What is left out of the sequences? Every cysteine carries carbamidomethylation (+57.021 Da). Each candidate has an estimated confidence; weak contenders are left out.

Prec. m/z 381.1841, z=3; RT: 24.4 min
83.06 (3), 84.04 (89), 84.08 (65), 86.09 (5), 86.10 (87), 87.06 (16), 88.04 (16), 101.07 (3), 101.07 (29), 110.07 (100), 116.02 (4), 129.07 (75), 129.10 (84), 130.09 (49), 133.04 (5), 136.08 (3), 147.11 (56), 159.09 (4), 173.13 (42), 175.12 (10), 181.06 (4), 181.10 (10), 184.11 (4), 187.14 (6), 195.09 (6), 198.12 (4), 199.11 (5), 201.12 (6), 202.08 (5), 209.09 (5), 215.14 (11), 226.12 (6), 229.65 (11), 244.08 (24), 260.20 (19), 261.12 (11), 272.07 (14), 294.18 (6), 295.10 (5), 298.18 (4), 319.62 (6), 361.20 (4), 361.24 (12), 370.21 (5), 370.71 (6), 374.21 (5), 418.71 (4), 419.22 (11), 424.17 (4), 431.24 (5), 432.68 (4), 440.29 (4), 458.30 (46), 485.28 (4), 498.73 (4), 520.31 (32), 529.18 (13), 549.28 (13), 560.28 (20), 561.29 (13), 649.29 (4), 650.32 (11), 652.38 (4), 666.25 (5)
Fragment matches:
y1+	147.11
y2+	260.20
y3+	361.24
y4+	458.30
y4++	229.65
y5++	298.18
y6+	652.38
y7++	370.21
y1-H2O+	129.10
y1-NH3+	130.09
y4-H2O+	440.29
y7-H2O++	361.20
y8-NH3++	418.71
y9-NH3++	498.73
b2-NH3+	272.07
b5-H2O+	529.18
b6-H2O+	666.25
b8-H2O++	432.68
a1+	101.07
internal PT-H2O	181.10
internal TL-CO	187.14
internal GH	195.09
internal PT	199.11
internal NS	202.08
internal TL	215.14
imm. Q-NH3	84.04
imm. K-NH3	84.08
imm. L/I	86.10
imm. N	87.06
imm. H	110.07
imm. C(cam)	133.04
Leading candidate: QCNSGHPTLK
Confidence in the match: confident
Modified residues: only the fixed ones
Theoretical neutral mass: 1140.5346 Da
Error: -3.6 ppm
Share of listed intensity explained: 68%
Backbone bonds with an ion: 7 of 9
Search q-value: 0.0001
Source protein: Solute-binding protein family 5 domain-containing protein (THAPSDRAFT_bd938, B8LEL7)
Observed mass: 1140.530 Da

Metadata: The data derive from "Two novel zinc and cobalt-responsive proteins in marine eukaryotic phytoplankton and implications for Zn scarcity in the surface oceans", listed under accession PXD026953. The study asks how marine diatoms respond at the proteome level to scarce zinc and cobalt, and identifies two Zn/Co responsive proteins (ZCRP-A and ZCRP-B). In this dataset, Thalassiosira pseudonana cultures grown with added zinc (no cobalt) or with a range of added cobalt (no zinc) were analysed by label-free global proteomics. Recorded for this sample: organism: Thalassiosira pseudonana; strain: CCMP1335; material: whole cells; treatment: zinc added (no cobalt); time: log phase; medium: EDTA-buffered trace metal seawater medium. Proteins were subjected to digestion with trypsin. MS instrument: Q Exactive.